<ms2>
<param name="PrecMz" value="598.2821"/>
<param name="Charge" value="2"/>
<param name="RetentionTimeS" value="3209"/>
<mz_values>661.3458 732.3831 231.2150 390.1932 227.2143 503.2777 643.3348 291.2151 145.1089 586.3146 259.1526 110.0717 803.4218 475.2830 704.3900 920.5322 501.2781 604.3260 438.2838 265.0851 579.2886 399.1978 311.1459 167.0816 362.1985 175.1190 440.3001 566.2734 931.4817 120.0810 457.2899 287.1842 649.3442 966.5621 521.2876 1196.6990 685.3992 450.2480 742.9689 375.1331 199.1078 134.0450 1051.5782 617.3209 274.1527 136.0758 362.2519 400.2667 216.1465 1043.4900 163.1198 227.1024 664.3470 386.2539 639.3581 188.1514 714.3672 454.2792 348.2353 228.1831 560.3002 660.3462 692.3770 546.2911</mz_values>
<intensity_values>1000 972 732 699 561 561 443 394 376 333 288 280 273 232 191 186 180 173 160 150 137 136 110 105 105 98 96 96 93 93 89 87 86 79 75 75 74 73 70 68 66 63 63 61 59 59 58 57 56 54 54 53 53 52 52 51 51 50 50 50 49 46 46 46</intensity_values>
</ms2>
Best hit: [iTRAQ4plex]-NMITGAAQMD
Chance of being right: 99%
Lower-ranked matches: none
Modified residues: an iTRAQ 4-plex tag on the N-terminus
Chemical formula: C45[13C]3H82N13[15N]O17S2
Share of listed intensity explained: 54%
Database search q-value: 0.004
Annotated peaks: 661.3458 is b5, 732.3831 is b6, 390.1932 is b2, 503.2777 is b3, 643.3348 is b5-H2O, 145.1089 is intact tag, 586.3146 is b4-H2O, 259.1526 is b1, 803.4218 is b7, 475.2830 is a3, 704.3900 is a6, 604.3260 is b4, 265.0851 is y2, 362.1985 is a2, 931.4817 is b8, 375.1331 is y3-H2O, 134.0450 is y1, 714.3672 is b6-H2O

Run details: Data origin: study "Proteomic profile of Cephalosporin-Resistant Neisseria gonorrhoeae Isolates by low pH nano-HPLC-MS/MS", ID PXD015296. The sample was taken from Neisseria gonorrhoeae. Recorded for this sample: material: cells; medium: GC agar; time: 20 h growth; extract: whole-cell lysate, tryptic peptides; itraq channels: reference strain ATCC 49226 (114) and three cephalosporin-resistant clinical isolates (115, 116, 117). The digesting enzyme was trypsin. The spectra were recorded on Q Exactive.